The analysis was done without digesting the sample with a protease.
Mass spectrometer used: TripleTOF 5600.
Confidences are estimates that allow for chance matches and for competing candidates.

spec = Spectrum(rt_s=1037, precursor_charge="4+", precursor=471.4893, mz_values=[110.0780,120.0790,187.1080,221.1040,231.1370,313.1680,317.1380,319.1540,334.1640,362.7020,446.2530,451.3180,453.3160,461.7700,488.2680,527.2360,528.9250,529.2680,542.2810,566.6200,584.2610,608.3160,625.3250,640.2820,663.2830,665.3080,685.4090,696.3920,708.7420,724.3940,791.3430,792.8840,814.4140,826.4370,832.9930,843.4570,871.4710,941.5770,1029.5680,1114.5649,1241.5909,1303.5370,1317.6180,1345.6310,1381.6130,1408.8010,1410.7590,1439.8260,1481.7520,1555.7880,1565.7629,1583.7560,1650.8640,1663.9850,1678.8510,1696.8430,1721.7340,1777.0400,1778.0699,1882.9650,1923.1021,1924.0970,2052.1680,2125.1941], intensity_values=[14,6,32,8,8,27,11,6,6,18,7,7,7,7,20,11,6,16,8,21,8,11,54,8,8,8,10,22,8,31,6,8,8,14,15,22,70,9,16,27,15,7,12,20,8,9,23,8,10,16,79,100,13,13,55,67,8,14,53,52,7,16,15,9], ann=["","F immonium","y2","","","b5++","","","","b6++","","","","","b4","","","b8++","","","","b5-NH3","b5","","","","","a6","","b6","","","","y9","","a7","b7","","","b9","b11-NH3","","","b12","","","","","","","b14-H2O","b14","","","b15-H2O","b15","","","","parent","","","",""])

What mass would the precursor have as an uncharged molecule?
1881.928 Da; that is (m/z − 1.00728) times 4.

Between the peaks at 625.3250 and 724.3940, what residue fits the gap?
The residue matching the gap of 99.0690 is valine (V), residue mass 99.0684.

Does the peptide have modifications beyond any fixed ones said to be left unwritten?
None.

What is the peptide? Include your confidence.
SPFRHVFWGSGSHTLPA
Conf.: high

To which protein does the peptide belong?
Transferrin receptor protein 1 (TFRC, P02786), residues 695 to 711.

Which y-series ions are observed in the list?
y2 and y9.

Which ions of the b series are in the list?
b4, b5, b6, b7, b8, b9, b12, b14 and b15.

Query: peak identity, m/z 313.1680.
Assignment for m/z 313.1680: b5++, i.e. the first 5 residues (SPFRH), charge 2+.